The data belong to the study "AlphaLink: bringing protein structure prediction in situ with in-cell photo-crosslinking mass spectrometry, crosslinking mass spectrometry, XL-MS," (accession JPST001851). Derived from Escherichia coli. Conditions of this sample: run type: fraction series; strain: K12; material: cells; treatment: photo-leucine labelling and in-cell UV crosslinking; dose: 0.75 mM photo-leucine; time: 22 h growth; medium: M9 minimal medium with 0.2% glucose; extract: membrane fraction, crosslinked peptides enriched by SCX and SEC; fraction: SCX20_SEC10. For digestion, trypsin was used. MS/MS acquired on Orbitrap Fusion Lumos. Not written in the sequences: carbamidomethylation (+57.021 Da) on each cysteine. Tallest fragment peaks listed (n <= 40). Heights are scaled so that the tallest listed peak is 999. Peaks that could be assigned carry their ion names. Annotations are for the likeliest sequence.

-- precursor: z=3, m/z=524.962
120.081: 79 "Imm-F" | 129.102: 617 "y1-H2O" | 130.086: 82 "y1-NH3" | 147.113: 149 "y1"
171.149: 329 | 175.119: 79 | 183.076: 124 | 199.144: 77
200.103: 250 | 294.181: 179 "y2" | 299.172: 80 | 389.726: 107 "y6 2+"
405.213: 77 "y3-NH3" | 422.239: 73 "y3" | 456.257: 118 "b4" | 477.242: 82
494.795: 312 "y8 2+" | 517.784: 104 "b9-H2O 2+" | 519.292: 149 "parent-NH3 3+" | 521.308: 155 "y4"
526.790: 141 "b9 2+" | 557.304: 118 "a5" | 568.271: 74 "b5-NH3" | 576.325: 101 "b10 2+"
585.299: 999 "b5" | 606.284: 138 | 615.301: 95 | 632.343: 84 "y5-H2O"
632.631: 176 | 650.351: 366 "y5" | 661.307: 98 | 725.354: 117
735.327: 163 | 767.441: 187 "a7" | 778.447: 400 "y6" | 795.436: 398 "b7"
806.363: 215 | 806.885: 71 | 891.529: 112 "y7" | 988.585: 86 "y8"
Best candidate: RPTTEPLKEVQFK
Assignment confidence: 0.99
PTMs: none
Chemical formula: C71H117N19O21
Calculated monoisotopic mass: 1571.8671 Da
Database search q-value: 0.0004
From protein: Ferrichrome outer membrane transporter/phage receptor (fhuA, P06971)
Residues: 188-200
Taxon: Escherichia coli
Measured neutral mass: 1571.864 Da
Residues whose order the peaks leave open: R1-T4